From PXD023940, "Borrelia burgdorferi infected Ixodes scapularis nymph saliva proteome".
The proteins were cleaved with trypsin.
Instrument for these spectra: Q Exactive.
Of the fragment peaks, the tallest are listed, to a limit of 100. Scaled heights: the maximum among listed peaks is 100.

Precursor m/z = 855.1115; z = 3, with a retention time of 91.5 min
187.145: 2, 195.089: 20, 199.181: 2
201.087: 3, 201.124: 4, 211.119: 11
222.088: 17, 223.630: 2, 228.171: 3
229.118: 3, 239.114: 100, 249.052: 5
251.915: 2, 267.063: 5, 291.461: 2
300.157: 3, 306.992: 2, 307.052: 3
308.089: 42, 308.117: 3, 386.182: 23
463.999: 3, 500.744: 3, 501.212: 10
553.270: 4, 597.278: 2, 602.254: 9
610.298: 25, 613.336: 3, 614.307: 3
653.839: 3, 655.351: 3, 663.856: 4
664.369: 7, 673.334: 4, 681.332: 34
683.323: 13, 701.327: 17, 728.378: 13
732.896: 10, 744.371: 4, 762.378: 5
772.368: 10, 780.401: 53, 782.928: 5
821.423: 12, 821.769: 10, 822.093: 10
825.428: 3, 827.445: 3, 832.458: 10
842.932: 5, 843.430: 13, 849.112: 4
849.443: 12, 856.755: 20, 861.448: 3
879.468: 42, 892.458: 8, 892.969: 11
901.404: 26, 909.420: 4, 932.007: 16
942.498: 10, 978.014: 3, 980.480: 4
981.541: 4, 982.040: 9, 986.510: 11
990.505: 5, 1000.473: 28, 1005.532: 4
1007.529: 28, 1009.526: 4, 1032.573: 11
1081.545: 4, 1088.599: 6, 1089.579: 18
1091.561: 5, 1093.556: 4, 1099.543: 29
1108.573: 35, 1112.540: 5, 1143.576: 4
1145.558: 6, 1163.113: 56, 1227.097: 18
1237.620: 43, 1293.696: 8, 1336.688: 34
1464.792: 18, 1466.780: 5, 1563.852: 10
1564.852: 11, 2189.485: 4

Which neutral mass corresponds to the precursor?
2562.313 Da, obtained as 3 × (m/z − 1.00728).

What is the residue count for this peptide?
Its length is 23 residues.

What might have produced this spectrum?
1. THFDTVAEVVKVETQVVAGTNYR (0.99)

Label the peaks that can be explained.
internal AE 201.087 | internal TV 201.124 | a2 211.119 | internal VK 228.171 | internal EV 229.118 | b2 239.114 | internal VAE 300.157 | b3 386.182 | b9²⁺ 500.744 | b4 501.212 | y4 553.270 | b5 602.254 | y5 610.298 | b12-NH3²⁺ 655.351 | b12²⁺ 663.856 | a6 673.334 | y6 681.332 | b6-H2O 683.323 | b6 701.327 | b13²⁺ 728.378 | y13²⁺ 732.896 | a7 744.371 | b7 772.368 | y7 780.401 | y22³⁺ 821.423 | b15²⁺ 842.932 | p-H2O³⁺ 849.112 | p-NH3³⁺ 849.443 | y8-H2O 861.448 | y8 879.468 | b16²⁺ 892.458 | b8 901.404 | y17²⁺ 932.007 | y18²⁺ 981.541 | y9-NH3 990.505 | b9 1000.473 | y9 1007.529 | b10-H2O 1081.545 | y20²⁺ 1089.579 | y10-NH3 1091.561 | b10 1099.543 | y10 1108.573 | y21²⁺ 1163.113 | y11 1237.620 | y12 1336.688 | y13 1464.792 | y14 1563.852 | y14 iso1 1564.852